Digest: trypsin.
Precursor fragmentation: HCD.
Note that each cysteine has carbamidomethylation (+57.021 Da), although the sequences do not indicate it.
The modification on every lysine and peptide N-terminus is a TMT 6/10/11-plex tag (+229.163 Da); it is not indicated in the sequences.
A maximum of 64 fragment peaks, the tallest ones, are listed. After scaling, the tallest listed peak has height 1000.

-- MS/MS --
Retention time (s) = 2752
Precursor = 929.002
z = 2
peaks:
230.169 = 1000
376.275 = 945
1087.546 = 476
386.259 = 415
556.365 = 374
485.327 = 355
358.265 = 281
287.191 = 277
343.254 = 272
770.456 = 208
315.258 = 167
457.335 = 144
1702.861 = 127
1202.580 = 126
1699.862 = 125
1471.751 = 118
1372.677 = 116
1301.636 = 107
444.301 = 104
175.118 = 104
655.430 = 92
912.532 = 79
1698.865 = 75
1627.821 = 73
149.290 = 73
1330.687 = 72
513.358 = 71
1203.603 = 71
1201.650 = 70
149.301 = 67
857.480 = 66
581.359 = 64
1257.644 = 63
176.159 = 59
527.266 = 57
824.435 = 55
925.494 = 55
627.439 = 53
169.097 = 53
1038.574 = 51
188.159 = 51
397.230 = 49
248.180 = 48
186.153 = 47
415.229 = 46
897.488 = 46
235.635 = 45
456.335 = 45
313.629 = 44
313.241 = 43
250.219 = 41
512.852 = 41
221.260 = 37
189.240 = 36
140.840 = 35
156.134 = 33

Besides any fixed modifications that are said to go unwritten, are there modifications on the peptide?
No, nothing to report.

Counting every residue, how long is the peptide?
18 residues long.

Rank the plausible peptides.
GVVAVDSTANGGPALGSR
Match confidence: almost certain, 99%

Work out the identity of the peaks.
175.118 y1, 1087.546 y12, 1202.580 y13, 1301.636 y14, 1372.677 y15, 1471.751 y16, 287.191 b1, 386.259 b2, 485.327 b3, 556.365 b4, 655.430 b5, 770.456 b6, 857.480 b7, 1257.644 b12, 415.229 y4-17, 358.265 a2, 457.335 a3, 627.439 a5, 169.097 PA internal, 230.169 intact tag

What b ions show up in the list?
b1, b2, b3, b4, b5, b6, b7 and b12.

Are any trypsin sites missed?
There are none.

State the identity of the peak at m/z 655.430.
Ion: b5. m/z: 655.430. Corresponds to the first 5 residues (GVVAV), charge 1+.